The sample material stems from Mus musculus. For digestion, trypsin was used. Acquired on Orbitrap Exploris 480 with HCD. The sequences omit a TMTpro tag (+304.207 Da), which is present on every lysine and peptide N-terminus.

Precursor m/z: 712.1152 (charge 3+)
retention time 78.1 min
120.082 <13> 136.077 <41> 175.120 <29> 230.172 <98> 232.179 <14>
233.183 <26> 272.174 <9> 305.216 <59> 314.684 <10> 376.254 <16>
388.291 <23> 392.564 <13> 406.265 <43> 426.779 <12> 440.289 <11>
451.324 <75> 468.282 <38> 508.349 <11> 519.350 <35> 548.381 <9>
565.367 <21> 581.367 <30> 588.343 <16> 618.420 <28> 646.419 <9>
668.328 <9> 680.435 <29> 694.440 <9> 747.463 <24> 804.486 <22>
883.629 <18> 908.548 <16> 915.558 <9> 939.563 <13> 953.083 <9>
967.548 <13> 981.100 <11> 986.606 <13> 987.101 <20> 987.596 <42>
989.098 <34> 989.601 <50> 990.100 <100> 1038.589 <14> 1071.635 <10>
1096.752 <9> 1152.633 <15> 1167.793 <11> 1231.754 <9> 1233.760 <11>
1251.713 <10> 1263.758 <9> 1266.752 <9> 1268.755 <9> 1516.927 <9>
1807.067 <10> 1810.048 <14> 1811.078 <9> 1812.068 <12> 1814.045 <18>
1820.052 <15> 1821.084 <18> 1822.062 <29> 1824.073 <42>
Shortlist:
1. TIVEGYANVKK	0.99
Modified residues: only the fixed ones | Chemical formula: C79[13C]21H167N17[15N]6O26 | Calculated mass: 2133.2979 Da | Intensity explained: 31% | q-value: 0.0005 | Observed mass: 2133.324 Da
Fragment ions:
451.324 → y1
305.216 → tag ion
406.265 → b1
136.077 → immonium Y
519.350 → b2
618.420 → b3
747.463 → b4
804.486 → b5
883.629 → y2
1152.633 → b8
1038.589 → b7
967.548 → b6
1167.793 → y5
1251.713 → b9
1096.752 → y4
694.440 → y7(2+)
1516.927 → y8